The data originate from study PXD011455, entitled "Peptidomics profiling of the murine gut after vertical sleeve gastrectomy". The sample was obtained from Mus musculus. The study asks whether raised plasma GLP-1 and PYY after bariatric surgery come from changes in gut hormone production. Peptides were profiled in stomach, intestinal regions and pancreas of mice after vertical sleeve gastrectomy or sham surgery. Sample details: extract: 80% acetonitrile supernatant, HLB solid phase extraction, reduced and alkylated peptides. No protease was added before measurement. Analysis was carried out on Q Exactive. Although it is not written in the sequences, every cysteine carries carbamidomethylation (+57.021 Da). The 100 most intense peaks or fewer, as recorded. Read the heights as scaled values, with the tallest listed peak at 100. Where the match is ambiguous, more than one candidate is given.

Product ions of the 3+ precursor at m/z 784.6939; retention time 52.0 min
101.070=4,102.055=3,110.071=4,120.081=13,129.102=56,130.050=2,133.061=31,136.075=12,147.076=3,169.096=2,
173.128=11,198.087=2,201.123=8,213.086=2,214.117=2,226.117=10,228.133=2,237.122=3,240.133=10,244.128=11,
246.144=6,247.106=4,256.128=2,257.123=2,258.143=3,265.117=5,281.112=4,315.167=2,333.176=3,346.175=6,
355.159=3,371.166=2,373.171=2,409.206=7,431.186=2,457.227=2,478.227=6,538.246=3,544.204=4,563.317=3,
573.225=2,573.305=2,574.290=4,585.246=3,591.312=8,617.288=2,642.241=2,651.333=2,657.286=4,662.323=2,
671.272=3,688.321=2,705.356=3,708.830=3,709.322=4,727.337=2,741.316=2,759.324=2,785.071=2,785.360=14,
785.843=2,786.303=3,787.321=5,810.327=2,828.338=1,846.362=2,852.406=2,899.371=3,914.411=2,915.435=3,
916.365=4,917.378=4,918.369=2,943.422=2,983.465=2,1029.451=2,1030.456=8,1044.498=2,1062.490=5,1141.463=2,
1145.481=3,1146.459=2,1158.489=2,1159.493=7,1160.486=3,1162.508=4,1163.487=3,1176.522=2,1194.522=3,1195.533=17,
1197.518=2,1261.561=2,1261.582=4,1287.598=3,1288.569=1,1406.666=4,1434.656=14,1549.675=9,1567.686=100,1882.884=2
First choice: YTVNINGNDGNVDGSGQQSVSIN
Probability: 0.90
Monoisotopic mass: 2351.0626 Da; Intensity explained: 21%; Cleavages seen: 9 of 22; Protein: Gastrokine-1 (Gkn1, Q9CR36); Residues: 21-43; Species: Mus musculus; Precursor neutral mass: 2351.060 Da
Matched peaks: 133.061 y(1); 246.144 y(2); 333.176 y(3); 265.117 b(2); 478.227 b(4); 591.312 b(5); 705.356 b(6); 1162.508 b(11); 1261.582 b(12); 228.133 y(2)-H2O; 315.167 y(3)-H2O; 247.106 b(2)-H2O; 346.175 b(3)-H2O; 573.305 b(5)-H2O; 574.290 b(5)-NH3; 1030.456 b(10)-H2O; 1145.481 b(11)-NH3; 237.122 a(2); 563.317 a(5); 101.070 Imm-Q; 136.075 Imm-Y